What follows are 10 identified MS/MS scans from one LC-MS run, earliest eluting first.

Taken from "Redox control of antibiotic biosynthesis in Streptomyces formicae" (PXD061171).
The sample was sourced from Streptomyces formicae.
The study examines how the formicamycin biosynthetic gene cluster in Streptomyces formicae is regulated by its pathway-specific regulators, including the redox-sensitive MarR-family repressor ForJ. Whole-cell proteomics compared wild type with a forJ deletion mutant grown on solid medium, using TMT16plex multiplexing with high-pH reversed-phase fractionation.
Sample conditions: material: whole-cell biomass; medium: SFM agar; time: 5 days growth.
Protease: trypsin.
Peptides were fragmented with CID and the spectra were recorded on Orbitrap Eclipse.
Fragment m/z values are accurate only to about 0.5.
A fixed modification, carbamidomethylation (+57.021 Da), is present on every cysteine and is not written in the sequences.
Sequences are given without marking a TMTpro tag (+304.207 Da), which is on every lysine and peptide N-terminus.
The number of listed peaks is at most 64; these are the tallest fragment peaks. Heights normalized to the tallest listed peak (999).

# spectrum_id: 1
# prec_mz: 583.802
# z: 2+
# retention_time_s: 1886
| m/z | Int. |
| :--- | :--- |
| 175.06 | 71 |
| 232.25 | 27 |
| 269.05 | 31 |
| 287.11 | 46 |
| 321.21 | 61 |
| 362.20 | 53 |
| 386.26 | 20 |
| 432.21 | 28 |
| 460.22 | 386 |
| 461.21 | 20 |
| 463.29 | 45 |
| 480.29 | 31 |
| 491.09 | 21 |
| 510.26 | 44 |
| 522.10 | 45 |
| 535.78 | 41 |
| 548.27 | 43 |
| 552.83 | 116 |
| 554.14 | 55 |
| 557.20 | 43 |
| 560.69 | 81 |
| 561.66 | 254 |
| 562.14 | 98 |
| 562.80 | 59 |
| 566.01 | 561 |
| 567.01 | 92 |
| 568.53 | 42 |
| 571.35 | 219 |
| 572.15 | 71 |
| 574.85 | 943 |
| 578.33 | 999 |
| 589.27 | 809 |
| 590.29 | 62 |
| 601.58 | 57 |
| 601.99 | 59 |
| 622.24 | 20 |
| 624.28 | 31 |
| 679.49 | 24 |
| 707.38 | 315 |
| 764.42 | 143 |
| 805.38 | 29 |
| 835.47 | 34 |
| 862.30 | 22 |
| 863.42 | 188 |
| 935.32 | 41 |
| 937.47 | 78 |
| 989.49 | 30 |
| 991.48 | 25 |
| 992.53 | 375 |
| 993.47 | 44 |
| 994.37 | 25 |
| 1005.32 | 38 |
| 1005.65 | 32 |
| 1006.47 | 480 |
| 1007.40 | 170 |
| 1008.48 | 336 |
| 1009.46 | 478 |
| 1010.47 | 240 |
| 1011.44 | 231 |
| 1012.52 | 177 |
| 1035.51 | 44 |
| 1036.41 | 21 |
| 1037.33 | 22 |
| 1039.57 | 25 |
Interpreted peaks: y1 175.06, y4 460.22, y5 589.27, y7 805.38, b1 362.20, b2 463.29, b3 578.33, b4 707.38, b5 764.42, b6 863.42, b7 992.53, y2-NH3 287.11, y3-NH3 386.26, y5-H2O 571.35, a6 835.47, p-H2O^2+ 574.85, y4 isotope 461.21, y5-H2O isotope 572.15, y5 isotope 590.29, b7 isotope 993.47
Ranked matches:
1. GTDEGVER (confidence 99%)
PTMs: only the fixed ones
Monoisotopic mass: 1165.5900 Da
Order not shown by the fragments: none

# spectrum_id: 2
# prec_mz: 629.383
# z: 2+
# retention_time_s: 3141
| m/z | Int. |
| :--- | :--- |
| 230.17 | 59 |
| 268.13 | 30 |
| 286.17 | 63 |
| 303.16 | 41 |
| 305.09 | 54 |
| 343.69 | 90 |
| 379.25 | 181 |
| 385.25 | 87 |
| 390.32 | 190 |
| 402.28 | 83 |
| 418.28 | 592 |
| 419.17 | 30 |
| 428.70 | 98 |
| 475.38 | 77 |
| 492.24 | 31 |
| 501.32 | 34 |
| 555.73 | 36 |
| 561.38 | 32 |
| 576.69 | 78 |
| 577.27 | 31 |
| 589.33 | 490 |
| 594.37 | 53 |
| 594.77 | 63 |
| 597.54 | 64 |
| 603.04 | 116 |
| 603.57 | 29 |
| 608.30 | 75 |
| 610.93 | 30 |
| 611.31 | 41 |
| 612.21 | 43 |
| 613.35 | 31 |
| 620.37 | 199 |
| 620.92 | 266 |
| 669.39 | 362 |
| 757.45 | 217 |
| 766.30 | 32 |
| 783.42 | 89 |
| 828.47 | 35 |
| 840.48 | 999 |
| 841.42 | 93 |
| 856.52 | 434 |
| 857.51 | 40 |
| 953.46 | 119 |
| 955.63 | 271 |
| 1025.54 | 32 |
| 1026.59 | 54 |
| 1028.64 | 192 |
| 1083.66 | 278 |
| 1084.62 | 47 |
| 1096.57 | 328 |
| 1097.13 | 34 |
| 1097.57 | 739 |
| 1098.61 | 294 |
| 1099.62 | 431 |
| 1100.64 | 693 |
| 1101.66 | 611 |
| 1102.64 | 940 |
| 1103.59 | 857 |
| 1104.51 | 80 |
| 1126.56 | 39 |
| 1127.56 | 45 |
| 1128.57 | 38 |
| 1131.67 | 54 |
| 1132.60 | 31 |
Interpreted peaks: y2 303.16, y3 402.28, y4 501.32, y6 669.39, y7 783.42, y8 840.48, b1 418.28, b2 475.38, b3 589.33, b5 757.45, b6 856.52, b7 955.63, b8 1083.66, y2-NH3 286.17, y3-NH3 385.25, a1 390.32, a3 561.38, p-H2O^2+ 620.37, b1 isotope 419.17, y8 isotope 841.42, b6 isotope 857.51, b8 isotope 1084.62
Ranked matches:
1. IGNPAVVQR (confidence 99%)
PTMs: only the fixed ones
Monoisotopic mass: 1256.7526 Da
Order not shown by the fragments: P4-A5

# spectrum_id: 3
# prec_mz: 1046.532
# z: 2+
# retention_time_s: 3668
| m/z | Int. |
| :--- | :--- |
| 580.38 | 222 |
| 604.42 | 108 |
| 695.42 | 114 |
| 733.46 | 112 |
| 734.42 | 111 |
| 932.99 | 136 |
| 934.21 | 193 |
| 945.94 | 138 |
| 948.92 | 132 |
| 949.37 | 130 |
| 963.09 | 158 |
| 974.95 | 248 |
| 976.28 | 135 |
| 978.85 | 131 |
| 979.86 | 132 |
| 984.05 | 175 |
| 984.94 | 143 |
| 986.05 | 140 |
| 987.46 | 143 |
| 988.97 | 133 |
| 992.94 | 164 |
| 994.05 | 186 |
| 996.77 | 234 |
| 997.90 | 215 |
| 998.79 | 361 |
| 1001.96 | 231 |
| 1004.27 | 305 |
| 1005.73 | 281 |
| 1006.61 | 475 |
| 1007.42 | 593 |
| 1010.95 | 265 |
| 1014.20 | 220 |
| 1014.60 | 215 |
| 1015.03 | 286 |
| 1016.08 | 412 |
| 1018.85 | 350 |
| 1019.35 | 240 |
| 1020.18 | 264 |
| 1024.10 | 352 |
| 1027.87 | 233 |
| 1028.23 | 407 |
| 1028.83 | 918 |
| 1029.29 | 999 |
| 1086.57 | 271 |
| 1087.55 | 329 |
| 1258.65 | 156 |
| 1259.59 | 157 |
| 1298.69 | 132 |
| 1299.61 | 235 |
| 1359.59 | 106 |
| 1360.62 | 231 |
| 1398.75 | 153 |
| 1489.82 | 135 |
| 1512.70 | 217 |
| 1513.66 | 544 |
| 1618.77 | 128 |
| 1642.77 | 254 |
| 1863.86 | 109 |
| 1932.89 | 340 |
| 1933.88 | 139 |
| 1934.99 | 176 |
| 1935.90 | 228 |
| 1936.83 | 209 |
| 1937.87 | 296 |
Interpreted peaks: y2 580.38, y3 695.42, y6 1086.57, y8 1258.65, y9 1359.59, b3 604.42, b4 733.46, b7 1006.61, b9 1298.69, b11 1512.70
Ranked matches:
1. GIEETGDYEVDEK (confidence 90%)
PTMs: only the fixed ones
Monoisotopic mass: 2091.0505 Da
Order not shown by the fragments: G1-E3, G6-D7, Y8-E9, E12-K13

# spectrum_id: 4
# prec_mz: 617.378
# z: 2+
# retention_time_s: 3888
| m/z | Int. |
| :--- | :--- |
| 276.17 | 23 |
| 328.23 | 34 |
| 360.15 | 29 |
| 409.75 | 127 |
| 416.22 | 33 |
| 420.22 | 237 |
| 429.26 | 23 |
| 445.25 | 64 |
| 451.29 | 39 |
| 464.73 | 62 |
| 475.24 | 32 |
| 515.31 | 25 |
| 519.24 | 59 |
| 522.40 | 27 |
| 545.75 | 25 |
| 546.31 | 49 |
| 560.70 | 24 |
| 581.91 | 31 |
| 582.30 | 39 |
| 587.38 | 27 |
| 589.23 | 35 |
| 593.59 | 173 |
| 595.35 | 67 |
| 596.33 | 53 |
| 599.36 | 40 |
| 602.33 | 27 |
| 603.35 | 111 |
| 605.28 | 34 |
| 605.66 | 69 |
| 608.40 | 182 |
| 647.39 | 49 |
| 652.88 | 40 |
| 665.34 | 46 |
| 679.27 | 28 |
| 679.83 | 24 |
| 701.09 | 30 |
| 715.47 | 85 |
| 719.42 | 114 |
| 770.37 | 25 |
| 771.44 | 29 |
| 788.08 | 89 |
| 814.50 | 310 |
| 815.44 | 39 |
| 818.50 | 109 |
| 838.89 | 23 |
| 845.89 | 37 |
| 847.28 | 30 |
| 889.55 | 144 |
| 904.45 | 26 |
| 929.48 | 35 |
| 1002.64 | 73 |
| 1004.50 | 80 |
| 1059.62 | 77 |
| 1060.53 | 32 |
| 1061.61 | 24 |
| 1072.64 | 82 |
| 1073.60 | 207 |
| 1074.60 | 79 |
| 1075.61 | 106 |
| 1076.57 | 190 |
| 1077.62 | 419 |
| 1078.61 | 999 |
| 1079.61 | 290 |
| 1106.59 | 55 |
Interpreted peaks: y4 416.22, y5 515.31, y7 715.47, y8 814.50, b1 420.22, b2 519.24, b4 719.42, b5 818.50, b6 889.55, b7 1002.64, b8 1059.62, y3-NH3 328.23, b3-H2O 602.33, b3-NH3 603.35, p-H2O^2+ 608.40, y8 isotope 815.44, b8 isotope 1060.53
Ranked matches:
1. DVTVVALGR (confidence 99%)
PTMs: only the fixed ones
Monoisotopic mass: 1232.7413 Da
Order not shown by the fragments: T3-V4

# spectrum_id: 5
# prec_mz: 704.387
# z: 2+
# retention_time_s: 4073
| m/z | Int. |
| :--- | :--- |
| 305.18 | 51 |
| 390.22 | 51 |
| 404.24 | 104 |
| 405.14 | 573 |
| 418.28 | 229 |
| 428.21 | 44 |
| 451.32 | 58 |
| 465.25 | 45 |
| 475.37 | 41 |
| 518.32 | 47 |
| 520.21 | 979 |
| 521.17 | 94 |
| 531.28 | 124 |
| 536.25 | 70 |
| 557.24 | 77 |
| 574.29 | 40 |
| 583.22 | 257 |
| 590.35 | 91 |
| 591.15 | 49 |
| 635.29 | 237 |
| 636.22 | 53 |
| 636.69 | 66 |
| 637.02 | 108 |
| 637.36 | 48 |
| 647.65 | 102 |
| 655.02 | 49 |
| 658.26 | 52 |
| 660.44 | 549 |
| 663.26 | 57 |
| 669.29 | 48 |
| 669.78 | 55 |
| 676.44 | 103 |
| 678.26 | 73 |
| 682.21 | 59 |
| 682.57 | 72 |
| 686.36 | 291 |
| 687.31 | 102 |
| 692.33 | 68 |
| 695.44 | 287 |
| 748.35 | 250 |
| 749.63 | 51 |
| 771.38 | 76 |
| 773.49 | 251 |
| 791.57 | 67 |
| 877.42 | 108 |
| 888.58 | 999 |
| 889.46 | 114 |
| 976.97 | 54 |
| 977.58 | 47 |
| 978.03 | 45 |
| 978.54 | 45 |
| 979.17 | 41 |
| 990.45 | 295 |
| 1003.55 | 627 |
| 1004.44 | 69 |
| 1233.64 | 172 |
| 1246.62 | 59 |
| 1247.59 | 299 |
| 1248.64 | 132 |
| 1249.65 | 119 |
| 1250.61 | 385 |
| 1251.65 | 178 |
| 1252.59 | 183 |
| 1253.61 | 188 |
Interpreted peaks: y3 405.14, y4 520.21, y5 635.29, y6 748.35, y7 877.42, y8 990.45, b1 418.28, b2 531.28, b3 660.44, b4 773.49, b5 888.58, b6 1003.55, b8 1233.64, a1 390.22, p-H2O^2+ 695.44, y4 isotope 521.17, y5 isotope 636.22, b5 isotope 889.46, b6 isotope 1004.44
Ranked matches:
1. LIEIDDTER (confidence 99%)
PTMs: only the fixed ones
Monoisotopic mass: 1406.7578 Da
Order not shown by the fragments: T7-E8

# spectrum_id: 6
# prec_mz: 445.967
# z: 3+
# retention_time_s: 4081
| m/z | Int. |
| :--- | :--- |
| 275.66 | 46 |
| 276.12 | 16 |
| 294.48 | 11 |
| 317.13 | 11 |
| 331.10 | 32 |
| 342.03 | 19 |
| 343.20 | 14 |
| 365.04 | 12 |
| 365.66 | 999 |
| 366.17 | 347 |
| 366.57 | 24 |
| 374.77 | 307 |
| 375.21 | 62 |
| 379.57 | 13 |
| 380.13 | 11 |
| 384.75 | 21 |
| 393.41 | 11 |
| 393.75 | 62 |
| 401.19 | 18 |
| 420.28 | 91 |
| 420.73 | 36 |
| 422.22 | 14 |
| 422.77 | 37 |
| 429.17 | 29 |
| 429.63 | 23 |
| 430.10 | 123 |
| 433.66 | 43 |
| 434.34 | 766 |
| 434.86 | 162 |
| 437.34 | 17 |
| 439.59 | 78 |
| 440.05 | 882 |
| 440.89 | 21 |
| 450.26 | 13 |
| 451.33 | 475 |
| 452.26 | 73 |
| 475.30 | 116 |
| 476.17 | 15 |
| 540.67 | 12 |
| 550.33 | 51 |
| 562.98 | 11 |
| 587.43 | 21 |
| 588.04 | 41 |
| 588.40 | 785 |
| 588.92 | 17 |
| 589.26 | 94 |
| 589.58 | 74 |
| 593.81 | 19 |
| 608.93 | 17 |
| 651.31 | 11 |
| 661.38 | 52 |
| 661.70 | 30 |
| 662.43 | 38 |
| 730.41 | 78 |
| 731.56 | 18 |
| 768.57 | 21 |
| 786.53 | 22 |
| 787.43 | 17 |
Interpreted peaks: y1 451.33, y2 550.33, y2^2+ 275.66, y4^2+ 374.77, b2 475.30, b3 588.40, b5 786.53, b5^2+ 393.75, y4-H2O 730.41, b5-H2O^2+ 384.75, p-H2O^3+ 440.05, y1 isotope 452.26, b2 isotope 476.17, y4-H2O isotope 731.56
Ranked matches:
1. AVLPTVK (confidence 99%)
PTMs: only the fixed ones
Monoisotopic mass: 1334.8783 Da
Order not shown by the fragments: A1-V2, P4-T5

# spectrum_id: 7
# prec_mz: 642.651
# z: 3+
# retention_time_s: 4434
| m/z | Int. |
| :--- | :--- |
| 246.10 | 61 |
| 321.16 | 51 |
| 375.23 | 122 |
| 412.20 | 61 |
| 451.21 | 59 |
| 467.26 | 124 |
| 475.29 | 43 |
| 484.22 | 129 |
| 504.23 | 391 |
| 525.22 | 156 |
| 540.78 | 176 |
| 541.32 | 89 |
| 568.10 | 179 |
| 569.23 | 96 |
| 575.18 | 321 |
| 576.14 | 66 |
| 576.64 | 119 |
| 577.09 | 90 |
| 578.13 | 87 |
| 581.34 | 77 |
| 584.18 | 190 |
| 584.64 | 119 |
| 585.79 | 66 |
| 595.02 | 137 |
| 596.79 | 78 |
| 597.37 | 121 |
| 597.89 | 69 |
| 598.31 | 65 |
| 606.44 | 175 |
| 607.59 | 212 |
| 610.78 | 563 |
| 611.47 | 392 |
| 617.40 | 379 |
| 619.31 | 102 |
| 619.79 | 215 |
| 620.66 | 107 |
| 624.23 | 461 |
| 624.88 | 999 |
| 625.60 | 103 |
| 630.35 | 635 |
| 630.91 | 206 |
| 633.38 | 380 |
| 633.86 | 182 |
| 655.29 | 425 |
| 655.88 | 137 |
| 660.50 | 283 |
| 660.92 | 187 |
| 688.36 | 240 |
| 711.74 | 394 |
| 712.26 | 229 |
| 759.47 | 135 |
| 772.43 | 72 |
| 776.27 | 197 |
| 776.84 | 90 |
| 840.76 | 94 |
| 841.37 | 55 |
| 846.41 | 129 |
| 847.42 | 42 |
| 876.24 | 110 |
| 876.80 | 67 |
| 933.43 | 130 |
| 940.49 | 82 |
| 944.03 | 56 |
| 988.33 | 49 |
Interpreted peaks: y2 246.10, y3 375.23, y4 504.23, y5 617.40, y6 688.36, y7 759.47, y8 846.41, y11^2+ 619.31, b6 933.43, b7^2+ 540.78, b8^2+ 584.18, b10^2+ 655.29, b11^2+ 711.74, b12^2+ 776.27, b13^2+ 840.76, b8-H2O^2+ 575.18, y8 isotope 847.42
Ranked matches:
1. TEGPEDFSAALEEAR (confidence 90%)
PTMs: only the fixed ones
Monoisotopic mass: 1924.9339 Da
Order not shown by the fragments: T1-P4, E5-D6, A14-R15

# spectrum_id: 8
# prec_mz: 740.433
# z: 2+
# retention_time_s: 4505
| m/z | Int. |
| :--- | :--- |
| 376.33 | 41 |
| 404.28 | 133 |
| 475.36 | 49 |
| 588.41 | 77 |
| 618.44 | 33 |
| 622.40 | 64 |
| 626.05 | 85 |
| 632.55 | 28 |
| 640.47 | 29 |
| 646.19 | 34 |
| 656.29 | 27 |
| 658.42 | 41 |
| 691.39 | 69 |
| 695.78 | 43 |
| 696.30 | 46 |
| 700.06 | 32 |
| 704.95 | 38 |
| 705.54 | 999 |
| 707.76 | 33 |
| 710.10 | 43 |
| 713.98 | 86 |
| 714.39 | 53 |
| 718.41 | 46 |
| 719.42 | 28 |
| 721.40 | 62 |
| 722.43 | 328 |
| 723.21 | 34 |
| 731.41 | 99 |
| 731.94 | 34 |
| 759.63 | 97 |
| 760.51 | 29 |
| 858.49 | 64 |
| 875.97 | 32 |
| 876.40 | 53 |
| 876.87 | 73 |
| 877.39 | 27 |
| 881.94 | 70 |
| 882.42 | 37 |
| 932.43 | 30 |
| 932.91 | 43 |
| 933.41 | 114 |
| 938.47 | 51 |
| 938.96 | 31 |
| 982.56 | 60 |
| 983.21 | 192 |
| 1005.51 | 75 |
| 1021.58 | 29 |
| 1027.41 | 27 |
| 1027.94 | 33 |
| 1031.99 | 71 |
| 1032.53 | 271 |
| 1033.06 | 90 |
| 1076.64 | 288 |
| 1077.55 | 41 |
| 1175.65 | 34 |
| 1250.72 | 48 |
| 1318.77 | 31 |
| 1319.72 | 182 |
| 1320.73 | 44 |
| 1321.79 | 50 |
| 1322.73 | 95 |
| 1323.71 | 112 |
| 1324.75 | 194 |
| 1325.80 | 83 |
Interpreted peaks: y8 658.42, y10 858.49, y11 1005.51, y12 1076.64, b1 404.28, b2 475.36, b3 622.40, b4 721.40, b8 1021.58, a1 376.33, p-H2O^2+ 731.41, y12 isotope 1077.55
Ranked matches:
1. VAFVTGAAGGLGR (confidence 99%)
PTMs: only the fixed ones
Monoisotopic mass: 1478.8530 Da
Order not shown by the fragments: G6-A8, G9-R13

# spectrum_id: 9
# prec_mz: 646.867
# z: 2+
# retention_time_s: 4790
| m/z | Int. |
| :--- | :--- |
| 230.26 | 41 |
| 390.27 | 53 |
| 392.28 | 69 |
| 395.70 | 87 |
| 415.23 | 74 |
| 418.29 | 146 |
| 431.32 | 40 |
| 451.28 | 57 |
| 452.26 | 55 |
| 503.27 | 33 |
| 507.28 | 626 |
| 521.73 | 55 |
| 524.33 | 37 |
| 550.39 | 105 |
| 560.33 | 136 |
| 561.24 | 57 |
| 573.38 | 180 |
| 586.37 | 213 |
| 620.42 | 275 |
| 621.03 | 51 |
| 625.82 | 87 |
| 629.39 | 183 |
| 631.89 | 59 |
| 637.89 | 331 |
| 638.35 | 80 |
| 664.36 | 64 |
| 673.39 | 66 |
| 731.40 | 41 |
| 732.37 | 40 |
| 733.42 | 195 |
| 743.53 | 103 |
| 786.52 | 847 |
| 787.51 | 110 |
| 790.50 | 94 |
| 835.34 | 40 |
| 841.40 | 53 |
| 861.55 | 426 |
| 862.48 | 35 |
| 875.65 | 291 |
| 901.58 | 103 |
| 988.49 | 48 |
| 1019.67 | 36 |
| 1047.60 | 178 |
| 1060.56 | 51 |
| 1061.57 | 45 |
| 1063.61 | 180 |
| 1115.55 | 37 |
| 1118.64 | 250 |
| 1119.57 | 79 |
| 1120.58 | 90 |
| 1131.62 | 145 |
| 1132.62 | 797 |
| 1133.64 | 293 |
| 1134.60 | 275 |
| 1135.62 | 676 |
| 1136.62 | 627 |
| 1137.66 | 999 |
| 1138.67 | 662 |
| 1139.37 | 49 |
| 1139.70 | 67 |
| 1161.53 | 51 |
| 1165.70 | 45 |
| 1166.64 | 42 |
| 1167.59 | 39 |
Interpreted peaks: y4 503.27, y5 560.33, y6 673.39, y7 786.52, y8 901.58, y8^2+ 451.28, b1 392.28, b2 507.28, b3 620.42, b4 733.42, b5 790.50, b6 861.55, b7 1047.60, b8 1118.64, y3-NH3 415.23, a7 1019.67, p-H2O^2+ 637.89, y5 isotope 561.24, y7 isotope 787.51, b6 isotope 862.48, b8 isotope 1119.57
Ranked matches:
1. SDLLGAWAR (confidence 99%)
PTMs: only the fixed ones
Monoisotopic mass: 1291.7209 Da
Order not shown by the fragments: none

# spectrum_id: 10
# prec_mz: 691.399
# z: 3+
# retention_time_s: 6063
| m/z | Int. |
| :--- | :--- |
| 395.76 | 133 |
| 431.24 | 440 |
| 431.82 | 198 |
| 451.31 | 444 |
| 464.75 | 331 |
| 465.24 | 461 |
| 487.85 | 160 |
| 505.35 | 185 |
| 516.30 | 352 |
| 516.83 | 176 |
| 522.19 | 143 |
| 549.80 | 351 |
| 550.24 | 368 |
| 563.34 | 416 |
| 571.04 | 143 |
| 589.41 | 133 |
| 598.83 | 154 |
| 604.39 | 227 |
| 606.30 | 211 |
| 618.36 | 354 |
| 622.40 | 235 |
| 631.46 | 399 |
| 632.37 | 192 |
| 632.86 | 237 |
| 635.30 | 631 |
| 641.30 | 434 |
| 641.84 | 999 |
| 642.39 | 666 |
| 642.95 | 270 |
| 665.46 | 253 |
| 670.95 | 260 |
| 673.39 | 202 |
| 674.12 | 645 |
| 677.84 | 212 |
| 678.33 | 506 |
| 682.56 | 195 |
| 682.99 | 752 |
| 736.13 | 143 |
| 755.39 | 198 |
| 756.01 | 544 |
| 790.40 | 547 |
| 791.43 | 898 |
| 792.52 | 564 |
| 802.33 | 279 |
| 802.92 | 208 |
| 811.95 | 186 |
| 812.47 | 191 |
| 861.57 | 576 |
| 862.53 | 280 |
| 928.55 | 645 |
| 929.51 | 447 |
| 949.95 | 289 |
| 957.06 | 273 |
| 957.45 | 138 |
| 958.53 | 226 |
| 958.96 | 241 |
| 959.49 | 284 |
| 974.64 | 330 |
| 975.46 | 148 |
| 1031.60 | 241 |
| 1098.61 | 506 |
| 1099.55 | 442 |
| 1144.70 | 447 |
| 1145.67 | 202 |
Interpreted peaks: y4 563.34, y5 678.33, y6 791.43, y7 928.55, y7^2+ 464.75, y9 1098.61, y9^2+ 550.24, y10^2+ 606.30, b2 505.35, b3 604.39, b5 790.40, b6 861.57, b7 974.64, b8 1031.60, b8^2+ 516.30, b9 1144.70, b10^2+ 641.30, b12^2+ 755.39, b13^2+ 812.47, y6 isotope 792.52, b6 isotope 862.53, y7 isotope 929.51, b7 isotope 975.46, y9 isotope 1099.55, b9 isotope 1145.67
Ranked matches:
1. SLVADAIGLHLDLFQR (confidence 99%)
PTMs: only the fixed ones
Monoisotopic mass: 2071.1751 Da
Order not shown by the fragments: S1-L2, A4-D5, F14-R16